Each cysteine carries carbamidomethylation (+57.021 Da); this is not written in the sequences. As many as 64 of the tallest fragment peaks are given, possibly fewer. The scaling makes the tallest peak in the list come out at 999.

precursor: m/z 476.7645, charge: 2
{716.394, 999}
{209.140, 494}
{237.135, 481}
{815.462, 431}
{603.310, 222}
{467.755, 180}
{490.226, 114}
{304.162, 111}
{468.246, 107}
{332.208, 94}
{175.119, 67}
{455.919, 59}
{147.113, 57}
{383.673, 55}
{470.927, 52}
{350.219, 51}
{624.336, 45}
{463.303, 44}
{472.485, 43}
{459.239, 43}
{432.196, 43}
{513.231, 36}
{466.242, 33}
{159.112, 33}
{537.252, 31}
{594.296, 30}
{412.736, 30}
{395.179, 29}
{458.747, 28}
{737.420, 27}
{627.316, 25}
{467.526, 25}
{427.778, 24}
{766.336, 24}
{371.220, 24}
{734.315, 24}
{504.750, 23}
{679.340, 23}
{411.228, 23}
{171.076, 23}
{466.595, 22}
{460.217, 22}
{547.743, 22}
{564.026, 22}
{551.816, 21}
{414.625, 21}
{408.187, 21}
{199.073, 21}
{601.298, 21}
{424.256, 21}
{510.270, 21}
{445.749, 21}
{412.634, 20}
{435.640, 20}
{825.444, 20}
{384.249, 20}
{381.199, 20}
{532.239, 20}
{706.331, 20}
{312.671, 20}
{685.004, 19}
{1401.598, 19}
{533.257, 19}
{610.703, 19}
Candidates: {"HVILGEER": "99%"}
Mods: none
Monoisotopic mass: 951.5138 Da
Explained intensity: 71%
Bonds covered: 6 of 7
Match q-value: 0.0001
Order not fixed by the main ion series: G5-E6
Identified fragments:
{716.394, 999} y6
{209.140, 494} a2
{237.135, 481} b2
{815.462, 431} y7
{603.310, 222} y5
{467.755, 180} precursor-H2O^2+
{490.226, 114} y4
{304.162, 111} y2
{468.246, 107} precursor-NH3^2+
{332.208, 94} b3-H2O
{175.119, 67} y1
{455.919, 59} unknown
{147.113, 57} unknown
{383.673, 55} unknown
{470.927, 52} unknown
{350.219, 51} b3
{624.336, 45} unknown
{463.303, 44} b4
{472.485, 43} unknown
{459.239, 43} unknown
{432.196, 43} unknown
{513.231, 36} unknown
{466.242, 33} unknown
{159.112, 33} unknown
{537.252, 31} unknown
{594.296, 30} unknown
{412.736, 30} unknown
{395.179, 29} unknown
{458.747, 28} unknown
{737.420, 27} unknown
{627.316, 25} unknown
{467.526, 25} unknown
{427.778, 24} unknown
{766.336, 24} unknown
{371.220, 24} unknown
{734.315, 24} unknown
{504.750, 23} unknown
{679.340, 23} unknown
{411.228, 23} unknown
{171.076, 23} unknown
{466.595, 22} unknown
{460.217, 22} unknown
{547.743, 22} unknown
{564.026, 22} unknown
{551.816, 21} unknown
{414.625, 21} unknown
{408.187, 21} unknown
{199.073, 21} unknown
{601.298, 21} unknown
{424.256, 21} unknown
{510.270, 21} unknown
{445.749, 21} unknown
{412.634, 20} unknown
{435.640, 20} unknown
{825.444, 20} unknown
{384.249, 20} unknown
{381.199, 20} unknown
{532.239, 20} unknown
{706.331, 20} unknown
{312.671, 20} unknown
{685.004, 19} unknown
{1401.598, 19} unknown
{533.257, 19} unknown
{610.703, 19} unknown

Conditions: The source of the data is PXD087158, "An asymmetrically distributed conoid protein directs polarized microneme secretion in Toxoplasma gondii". Sample origin: Toxoplasma gondii ME49. Experimental condition: extract: streptavidin enrichment of biotinylated proteins, in-gel tryptic digest. The protein sample was treated with trypsin for digestion.